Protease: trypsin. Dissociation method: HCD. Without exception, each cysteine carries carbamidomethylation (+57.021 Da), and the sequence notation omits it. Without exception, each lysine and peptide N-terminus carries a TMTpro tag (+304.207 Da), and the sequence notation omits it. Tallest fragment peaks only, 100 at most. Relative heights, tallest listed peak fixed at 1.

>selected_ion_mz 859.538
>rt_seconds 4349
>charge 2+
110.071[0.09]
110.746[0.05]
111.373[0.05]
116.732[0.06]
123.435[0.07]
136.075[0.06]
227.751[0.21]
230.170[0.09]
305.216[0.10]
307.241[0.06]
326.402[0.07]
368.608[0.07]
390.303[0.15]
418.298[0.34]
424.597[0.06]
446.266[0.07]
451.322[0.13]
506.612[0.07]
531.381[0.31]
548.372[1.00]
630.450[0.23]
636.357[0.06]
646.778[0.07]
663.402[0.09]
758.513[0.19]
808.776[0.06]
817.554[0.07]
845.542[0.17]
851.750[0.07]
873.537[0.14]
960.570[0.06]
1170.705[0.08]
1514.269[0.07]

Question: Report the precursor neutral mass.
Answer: That works out to 1717.061 Da: (m/z − 1.00728) × 2.

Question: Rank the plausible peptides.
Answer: LIVQSPIDPK
ID confidence: 99%

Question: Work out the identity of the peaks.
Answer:
- 305.216: whole tag
- 390.303: a1+
- 418.298: b1+
- 451.322: y1+
- 531.381: b2+
- 548.372: y2+
- 630.450: b3+
- 663.402: y3+
- 758.513: b4+
- 845.542: b5+
- 873.537: y5+
- 960.570: y6+
- 1170.705: b8+

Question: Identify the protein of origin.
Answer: Thioredoxin-like protein 4B (TXNL4B, Q9NX01), residues 128 to 137.

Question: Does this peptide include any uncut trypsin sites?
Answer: Missed sites: 0.

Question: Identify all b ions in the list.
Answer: b1, b2, b3, b4, b5 and b8.

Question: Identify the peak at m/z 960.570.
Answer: The peak at m/z 960.570 is the ion y6+, which here means the last 6 residues (SPIDPK), charge 1+.